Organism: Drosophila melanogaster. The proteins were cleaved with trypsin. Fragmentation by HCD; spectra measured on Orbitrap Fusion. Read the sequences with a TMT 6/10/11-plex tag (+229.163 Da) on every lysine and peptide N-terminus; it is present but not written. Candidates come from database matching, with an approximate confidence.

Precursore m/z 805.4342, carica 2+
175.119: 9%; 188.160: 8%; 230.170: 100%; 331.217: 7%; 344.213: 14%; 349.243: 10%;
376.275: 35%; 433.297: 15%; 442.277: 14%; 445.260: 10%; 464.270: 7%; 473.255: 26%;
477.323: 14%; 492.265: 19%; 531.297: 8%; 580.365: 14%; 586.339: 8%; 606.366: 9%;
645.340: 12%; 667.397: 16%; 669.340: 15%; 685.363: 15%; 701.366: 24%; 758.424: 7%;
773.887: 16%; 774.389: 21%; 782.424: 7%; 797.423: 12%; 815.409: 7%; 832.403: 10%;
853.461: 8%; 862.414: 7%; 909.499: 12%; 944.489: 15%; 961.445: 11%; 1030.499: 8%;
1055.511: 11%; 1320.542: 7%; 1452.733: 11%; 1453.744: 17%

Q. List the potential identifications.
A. NELDNSQFGK, high

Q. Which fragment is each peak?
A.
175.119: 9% [none]; 188.160: 8% [none]; 230.170: 100% [tag ion]; 331.217: 7% [none]; 344.213: 14% [b1]; 349.243: 10% [none];
376.275: 35% [y1]; 433.297: 15% [y2]; 442.277: 14% [none]; 445.260: 10% [a2]; 464.270: 7% [none]; 473.255: 26% [b2];
477.323: 14% [none]; 492.265: 19% [none]; 531.297: 8% [none]; 580.365: 14% [y3]; 586.339: 8% [b3]; 606.366: 9% [none];
645.340: 12% [none]; 667.397: 16% [none]; 669.340: 15% [none]; 685.363: 15% [none]; 701.366: 24% [b4]; 758.424: 7% [none];
773.887: 16% [none]; 774.389: 21% [none]; 782.424: 7% [none]; 797.423: 12% [none]; 815.409: 7% [b5]; 832.403: 10% [none];
853.461: 8% [none]; 862.414: 7% [none]; 909.499: 12% [y6]; 944.489: 15% [none]; 961.445: 11% [none]; 1030.499: 8% [b7];
1055.511: 11% [none]; 1320.542: 7% [none]; 1452.733: 11% [none]; 1453.744: 17% [none]